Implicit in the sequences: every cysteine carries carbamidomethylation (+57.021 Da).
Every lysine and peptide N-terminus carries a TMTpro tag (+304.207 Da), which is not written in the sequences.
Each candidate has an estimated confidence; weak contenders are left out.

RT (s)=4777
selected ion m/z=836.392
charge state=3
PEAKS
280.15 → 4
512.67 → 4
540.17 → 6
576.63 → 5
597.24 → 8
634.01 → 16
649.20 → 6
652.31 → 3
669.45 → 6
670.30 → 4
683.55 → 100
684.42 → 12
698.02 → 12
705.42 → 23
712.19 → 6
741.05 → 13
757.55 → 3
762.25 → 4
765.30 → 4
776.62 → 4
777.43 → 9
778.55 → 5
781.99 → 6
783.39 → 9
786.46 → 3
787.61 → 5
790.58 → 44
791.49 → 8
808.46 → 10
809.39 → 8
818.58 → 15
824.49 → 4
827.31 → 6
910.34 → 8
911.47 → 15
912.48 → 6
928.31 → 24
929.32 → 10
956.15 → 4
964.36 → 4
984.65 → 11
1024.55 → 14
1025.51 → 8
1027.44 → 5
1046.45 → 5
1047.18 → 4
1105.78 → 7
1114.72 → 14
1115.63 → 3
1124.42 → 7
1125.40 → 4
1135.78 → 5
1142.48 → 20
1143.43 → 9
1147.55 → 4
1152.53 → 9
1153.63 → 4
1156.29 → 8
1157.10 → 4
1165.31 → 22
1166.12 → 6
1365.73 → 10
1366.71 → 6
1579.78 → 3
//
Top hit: DYSLQIQNVDVTDDGPYTC
ID confidence: 99%
Modifications: only the fixed ones
Elemental formula: C101[13C]7H164N24[15N]2O40S
Matched intensity: 68%
Backbone bonds with an ion: 14 of 18
Observed mass: 2506.154 Da
Stretches of unproven order: D1-L4, P16-Y17
Annotated peaks: {"280.15": "y2", "540.17": "y4", "597.24": "y5", "712.19": "y6", "827.31": "y7", "928.31": "y8", "1027.44": "y9", "1142.48": "y10", "783.39": "b4", "911.47": "b5", "1024.55": "b6", "1152.53": "b7", "634.01": "b8(2+)", "1365.73": "b9", "683.55": "b9(2+)", "741.05": "b10(2+)", "1579.78": "b11", "790.58": "b11(2+)", "956.15": "b14(2+)", "984.65": "b15(2+)", "1114.72": "b17(2+)", "1165.31": "b18(2+)", "910.34": "y8-H2O", "1124.42": "y10-H2O", "652.31": "b3-H2O", "1156.29": "b18-H2O(2+)", "912.48": "b5 M+1", "929.32": "y8 M+1", "1025.51": "b6 M+1", "1125.40": "y10-H2O M+1", "1143.43": "y10 M+1", "1153.63": "b7 M+1", "1366.71": "b9 M+1"}

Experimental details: The sample under study is from Homo sapiens. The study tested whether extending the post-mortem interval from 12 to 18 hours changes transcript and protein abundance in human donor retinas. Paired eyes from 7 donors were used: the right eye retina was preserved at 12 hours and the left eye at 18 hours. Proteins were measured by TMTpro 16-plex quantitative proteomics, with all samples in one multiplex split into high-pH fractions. The sample: material: retina (macular punch inferior to fovea); mixed in multiplex: post-mortem interval 12 h and 18 h, 7 donors; fraction: high pH fraction 20% acetonitrile. The enzyme used for digestion was trypsin. The mass spectrometer used was Orbitrap Eclipse, with CID as the fragmentation method. Fragments were measured at unit resolution, so match them within 0.5 m/z.